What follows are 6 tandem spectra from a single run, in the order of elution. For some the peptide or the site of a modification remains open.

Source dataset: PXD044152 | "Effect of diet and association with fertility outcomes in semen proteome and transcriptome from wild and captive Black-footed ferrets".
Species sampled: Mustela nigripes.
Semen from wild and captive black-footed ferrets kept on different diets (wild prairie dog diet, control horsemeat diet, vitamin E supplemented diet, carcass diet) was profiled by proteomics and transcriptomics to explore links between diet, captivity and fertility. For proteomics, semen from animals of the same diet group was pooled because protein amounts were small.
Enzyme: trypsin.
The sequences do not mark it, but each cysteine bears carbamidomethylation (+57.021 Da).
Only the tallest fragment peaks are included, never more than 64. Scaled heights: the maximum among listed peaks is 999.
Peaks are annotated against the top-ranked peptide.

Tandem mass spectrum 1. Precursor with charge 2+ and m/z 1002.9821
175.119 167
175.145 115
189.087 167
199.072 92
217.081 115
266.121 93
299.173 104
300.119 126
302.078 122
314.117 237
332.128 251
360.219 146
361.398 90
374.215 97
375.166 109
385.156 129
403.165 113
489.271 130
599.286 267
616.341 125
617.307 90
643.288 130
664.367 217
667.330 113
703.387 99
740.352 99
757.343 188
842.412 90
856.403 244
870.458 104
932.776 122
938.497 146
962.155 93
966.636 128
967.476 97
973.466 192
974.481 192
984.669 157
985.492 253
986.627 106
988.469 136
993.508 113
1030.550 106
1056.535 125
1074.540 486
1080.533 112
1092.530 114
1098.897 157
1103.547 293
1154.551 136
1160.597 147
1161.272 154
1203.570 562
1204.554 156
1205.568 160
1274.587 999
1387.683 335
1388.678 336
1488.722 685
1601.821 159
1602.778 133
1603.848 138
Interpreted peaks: 175.119 y1; 314.117 b3-H2O; 332.128 b3; 374.215 y3; 385.156 b4-H2O; 403.165 b4; 599.286 b6-H2O; 616.341 y5; 617.307 b6; 842.412 y7-NH3; 973.466 y8; 1203.570 y10; 1274.587 y11; 1387.683 y12; 1388.678 y12 isotope; 1488.722 y13; 1601.821 y14
Shortlist: {"EAMALTIAETNNELEAQR selected as M+1": 0.90}
Residues the ladder does not order: E1-M3, E9-T10, N11-E13, L14-E15, A16-Q17

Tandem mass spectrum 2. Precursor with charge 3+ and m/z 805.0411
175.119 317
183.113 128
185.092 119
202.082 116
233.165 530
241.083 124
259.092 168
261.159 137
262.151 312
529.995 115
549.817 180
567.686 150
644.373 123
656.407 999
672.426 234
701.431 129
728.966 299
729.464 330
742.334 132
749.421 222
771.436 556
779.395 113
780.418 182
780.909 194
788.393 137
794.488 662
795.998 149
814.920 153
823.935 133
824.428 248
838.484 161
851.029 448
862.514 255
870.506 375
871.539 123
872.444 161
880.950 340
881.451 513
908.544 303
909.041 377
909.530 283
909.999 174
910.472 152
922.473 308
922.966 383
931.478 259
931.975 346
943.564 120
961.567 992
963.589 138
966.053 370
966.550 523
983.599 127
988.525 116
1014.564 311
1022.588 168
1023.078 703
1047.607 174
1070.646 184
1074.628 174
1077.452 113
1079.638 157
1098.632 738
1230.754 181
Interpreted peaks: 175.119 y1; 656.407 y6; 771.436 y7; 814.920 y14 2+; 870.506 y8; 966.550 y9-NH3; 983.599 y9
Shortlist: {"GDPKEEEEEEEELVDPLATVR": 0.90}
Specificity: one end was not made by the enzyme
Residues the ladder does not order: G1-E7, P16-V20

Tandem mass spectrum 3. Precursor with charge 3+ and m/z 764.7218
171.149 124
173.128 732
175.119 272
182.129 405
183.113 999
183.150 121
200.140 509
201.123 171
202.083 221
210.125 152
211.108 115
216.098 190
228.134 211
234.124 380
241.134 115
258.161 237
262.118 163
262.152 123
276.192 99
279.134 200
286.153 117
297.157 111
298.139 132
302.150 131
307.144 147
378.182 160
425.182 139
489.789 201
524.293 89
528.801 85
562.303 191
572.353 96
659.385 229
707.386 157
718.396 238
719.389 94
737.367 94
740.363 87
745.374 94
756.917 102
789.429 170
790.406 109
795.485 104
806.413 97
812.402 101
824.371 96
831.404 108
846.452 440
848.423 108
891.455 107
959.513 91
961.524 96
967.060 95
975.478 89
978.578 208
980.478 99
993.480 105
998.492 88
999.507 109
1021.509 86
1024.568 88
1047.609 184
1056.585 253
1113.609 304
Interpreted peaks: 228.134 int VGA; 234.124 a2; 262.118 b2; 307.144 y2; 378.182 y3; 425.182 b3; 528.801 y11 2+; 562.303 y5; 718.396 y7; 789.429 y8; 846.452 y9; 1056.585 y11; 1113.609 y12
Shortlist: {"NFYGGN(+0.98)GIVGAQGPLGAGVALACK": 0.80}

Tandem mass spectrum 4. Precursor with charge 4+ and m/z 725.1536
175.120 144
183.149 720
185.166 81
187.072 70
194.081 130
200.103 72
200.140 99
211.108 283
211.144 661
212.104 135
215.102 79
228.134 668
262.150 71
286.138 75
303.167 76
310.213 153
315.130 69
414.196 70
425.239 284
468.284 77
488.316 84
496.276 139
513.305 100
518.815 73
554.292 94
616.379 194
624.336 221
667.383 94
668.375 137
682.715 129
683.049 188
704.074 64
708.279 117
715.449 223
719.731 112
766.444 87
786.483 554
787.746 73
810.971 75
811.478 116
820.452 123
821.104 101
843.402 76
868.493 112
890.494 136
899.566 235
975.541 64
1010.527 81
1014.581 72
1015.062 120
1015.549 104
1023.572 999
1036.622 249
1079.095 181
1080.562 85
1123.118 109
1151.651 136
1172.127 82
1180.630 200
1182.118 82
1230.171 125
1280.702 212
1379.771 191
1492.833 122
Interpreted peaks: 175.120 y1; 183.149 int PL-CO; 187.072 int DA; 200.103 int AQ; 200.140 a2; 211.108 b2-NH3; 211.144 int PL; 212.104 int PN; 215.102 int VD; 228.134 b2; 286.138 int VDA; 310.213 int PLV; 315.130 int DAQ; 414.196 int VDAQ; 425.239 int PLVD; 488.316 y4; 496.276 int PLVDA; 518.815 y9 2+; 554.292 int PNVDK; 616.379 y5; 624.336 int PLVDAQ; 682.715 y18 3+; 683.049 y18 3+ isotope; 715.449 y6; 786.483 y7; 810.971 y14 2+; 811.478 y14 2+ isotope; 820.452 y22 3+; 868.493 y15 2+; 890.494 y24 3+; 899.566 y8; 1014.581 y18-H2O 2+; 1015.062 y18-NH3 2+; 1023.572 y18 2+; 1036.622 y9; 1079.095 y19-NH3 2+; 1123.118 y20 2+; 1151.651 y10; 1172.127 y21-NH3 2+; 1180.630 y21 2+; 1230.171 y22 2+; 1280.702 y11; 1379.771 y12; 1492.833 y13
Shortlist: {"VQPLVDAQPNVDKLVEDHLAVQSLIR selected as M+1": 0.99}
Residues the ladder does not order: V1-Q2, P3-L4, A7-Q8, P9-V11, S23-I25

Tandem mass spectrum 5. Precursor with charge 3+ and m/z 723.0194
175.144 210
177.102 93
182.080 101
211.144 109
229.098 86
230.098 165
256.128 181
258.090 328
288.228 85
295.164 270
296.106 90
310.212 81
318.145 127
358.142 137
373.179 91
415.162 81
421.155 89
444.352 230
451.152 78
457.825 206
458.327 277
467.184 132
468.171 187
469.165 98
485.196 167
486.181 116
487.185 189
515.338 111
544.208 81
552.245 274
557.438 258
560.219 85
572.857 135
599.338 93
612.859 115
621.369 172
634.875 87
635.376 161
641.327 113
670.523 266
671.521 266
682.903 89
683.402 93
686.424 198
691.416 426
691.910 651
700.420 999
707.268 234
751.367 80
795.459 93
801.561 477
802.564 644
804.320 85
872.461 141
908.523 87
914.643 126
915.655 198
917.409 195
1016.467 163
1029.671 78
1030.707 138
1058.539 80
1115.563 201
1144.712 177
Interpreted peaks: 295.164 y2; 318.145 b3; 552.245 y4; 560.219 b5-H2O; 707.268 b6; 751.367 b13 2+; 804.320 b7; 917.409 b8; 1016.467 b9
Shortlist: {"YGPMEEPLVIEKDLPCYL selected as M+1": 0.90}
Residues the ladder does not order: Y1-P3, M4-E6, I10-D13, P15-C16, Y17-L18

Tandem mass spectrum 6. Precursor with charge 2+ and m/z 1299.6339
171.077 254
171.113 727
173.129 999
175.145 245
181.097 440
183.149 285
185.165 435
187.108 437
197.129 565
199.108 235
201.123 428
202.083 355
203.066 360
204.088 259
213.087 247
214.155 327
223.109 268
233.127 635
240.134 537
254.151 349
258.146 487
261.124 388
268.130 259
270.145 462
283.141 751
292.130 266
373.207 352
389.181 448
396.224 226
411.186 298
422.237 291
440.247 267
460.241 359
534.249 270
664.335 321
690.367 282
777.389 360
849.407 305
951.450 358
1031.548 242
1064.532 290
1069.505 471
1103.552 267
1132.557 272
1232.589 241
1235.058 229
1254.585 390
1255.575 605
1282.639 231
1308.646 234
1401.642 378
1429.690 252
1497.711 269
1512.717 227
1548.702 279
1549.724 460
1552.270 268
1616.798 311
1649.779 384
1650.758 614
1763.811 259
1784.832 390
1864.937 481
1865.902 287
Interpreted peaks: 214.155 a2; 258.146 y2-H2O; 373.207 y3; 411.186 b4-NH3; 460.241 y4; 664.335 y6; 849.407 y8; 1069.505 y10; 1254.585 y12; 1401.642 y13; 1548.702 y14; 1649.779 y15
Shortlist: {"QIDAASFTLTFFGQGYGQGFSPEK selected as M+2": 0.85}
Residues the ladder does not order: Q1-L9, G13-Q14, G15-Y16, G17-Q18, G19-F20, P22-K24